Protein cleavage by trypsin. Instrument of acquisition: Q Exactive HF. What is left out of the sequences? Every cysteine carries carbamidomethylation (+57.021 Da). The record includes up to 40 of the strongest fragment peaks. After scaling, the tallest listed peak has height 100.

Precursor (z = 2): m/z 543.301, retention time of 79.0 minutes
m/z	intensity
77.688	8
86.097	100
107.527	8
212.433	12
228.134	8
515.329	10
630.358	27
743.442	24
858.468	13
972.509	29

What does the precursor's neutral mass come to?
By the relation M = (m/z − 1.00728) × 2, M is 1084.587 Da.

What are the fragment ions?
515.329: y4
630.358: y5
743.442: y6
858.468: y7
972.509: y8
228.134: b2
86.097: imm L/I

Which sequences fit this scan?
INDLDNLIR (0.99)

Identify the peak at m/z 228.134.
You are looking at b2 at m/z 228.134, which corresponds to the first 2 residues (IN), charge 1+.

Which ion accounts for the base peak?
m/z 86.097 is imm L/I: the immonium ion of leucine or isoleucine.

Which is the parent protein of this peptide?
Bifunctional (P)ppGpp synthetase/guanosine-3',5'-bis(Diphosphate) 3'-pyrophosphohydrolase (NMQ05_08710, A0ACD4BAH1, Microbacterium maritypicum), residues 27 to 35; number of other genes with the same peptide: 1.

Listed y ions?
y4, y5, y6, y7 and y8.